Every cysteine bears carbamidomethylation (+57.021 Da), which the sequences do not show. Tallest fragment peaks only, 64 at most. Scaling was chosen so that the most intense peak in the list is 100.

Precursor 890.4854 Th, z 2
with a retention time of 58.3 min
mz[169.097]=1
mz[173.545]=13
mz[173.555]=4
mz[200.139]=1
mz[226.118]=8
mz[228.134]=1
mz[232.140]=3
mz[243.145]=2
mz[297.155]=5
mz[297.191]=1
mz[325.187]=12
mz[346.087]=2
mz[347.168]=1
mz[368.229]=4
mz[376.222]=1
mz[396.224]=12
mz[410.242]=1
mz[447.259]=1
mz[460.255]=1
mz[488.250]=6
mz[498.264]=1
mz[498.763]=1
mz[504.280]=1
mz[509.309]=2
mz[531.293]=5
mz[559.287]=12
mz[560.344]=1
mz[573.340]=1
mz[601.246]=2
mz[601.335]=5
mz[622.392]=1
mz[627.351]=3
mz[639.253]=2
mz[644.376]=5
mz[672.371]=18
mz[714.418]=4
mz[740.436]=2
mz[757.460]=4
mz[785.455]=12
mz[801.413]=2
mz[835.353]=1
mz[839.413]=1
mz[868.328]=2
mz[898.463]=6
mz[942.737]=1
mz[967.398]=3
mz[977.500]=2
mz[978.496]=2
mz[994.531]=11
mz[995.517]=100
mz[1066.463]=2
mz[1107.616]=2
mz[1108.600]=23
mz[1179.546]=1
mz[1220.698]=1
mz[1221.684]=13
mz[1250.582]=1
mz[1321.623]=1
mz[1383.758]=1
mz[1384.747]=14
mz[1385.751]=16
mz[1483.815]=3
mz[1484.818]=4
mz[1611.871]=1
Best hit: APQVYILPPPAEQ(deam)LSR
ID confidence: moderate
Precursor neutral mass: 1778.956 Da
Peaks accounted for: b2 = 169.097, int. QV-CO = 200.139, int. PQ = 226.118, int. QV = 228.134, b3 = 297.155, int. PQV = 325.187, a4 = 368.229, int. VYI = 376.222, b4 = 396.224, int. PQVY = 488.250, y9^2+ = 498.264, y9^2+ isotope = 498.763, y4 = 504.280, a5 = 531.293, b5 = 559.287, int. PQVYI = 601.335, a6 = 644.376, b6 = 672.371, int. PQVYIL = 714.418, a7 = 757.460, b7 = 785.455, y7 = 801.413, y8 = 898.463, y9-H2O = 977.500, y9-NH3 = 978.496, y9 = 995.517, y10 = 1108.600, y11 = 1221.684, y12 = 1384.747, y12 isotope = 1385.751, y13 = 1483.815, y13 isotope = 1484.818, y14 = 1611.871

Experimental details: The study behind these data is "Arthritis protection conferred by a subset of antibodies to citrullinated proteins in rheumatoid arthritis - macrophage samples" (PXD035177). Organism of origin: Mus musculus. Sample details: material: macrophage protein extract; treatment: LPS stimulation overnight; dose: 500 ng/ml LPS; extract: immunoprecipitation with biotinylated monoclonal antibody. Digest: trypsin. Acquired on Orbitrap Fusion Lumos with HCD.